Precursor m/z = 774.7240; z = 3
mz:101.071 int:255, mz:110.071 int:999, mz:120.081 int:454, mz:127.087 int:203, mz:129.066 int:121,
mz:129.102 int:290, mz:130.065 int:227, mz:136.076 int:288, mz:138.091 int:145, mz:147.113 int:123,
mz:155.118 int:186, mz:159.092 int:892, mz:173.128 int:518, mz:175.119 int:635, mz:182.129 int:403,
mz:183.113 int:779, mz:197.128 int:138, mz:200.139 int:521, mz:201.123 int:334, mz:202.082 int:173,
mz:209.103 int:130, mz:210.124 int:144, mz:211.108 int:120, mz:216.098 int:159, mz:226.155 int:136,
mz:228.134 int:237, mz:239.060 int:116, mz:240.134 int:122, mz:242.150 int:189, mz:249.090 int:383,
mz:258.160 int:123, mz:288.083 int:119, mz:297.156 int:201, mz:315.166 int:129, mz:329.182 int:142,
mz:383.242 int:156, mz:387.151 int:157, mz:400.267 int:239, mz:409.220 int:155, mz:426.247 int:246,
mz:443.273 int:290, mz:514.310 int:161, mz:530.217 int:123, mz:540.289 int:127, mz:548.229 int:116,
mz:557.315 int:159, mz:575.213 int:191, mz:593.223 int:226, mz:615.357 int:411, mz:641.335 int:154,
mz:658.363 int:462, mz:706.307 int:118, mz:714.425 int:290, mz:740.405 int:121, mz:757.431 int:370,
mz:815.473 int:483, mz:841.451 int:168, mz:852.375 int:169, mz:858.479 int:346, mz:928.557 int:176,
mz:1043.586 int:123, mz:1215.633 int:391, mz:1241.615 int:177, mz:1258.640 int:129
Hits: not identified
Neutral mass: 2321.150 Da

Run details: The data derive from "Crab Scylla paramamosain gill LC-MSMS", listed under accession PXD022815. Taxonomy: Scylla paramamosain. The proteins had been digested by trypsin. Setup: Orbitrap Fusion Lumos, HCD.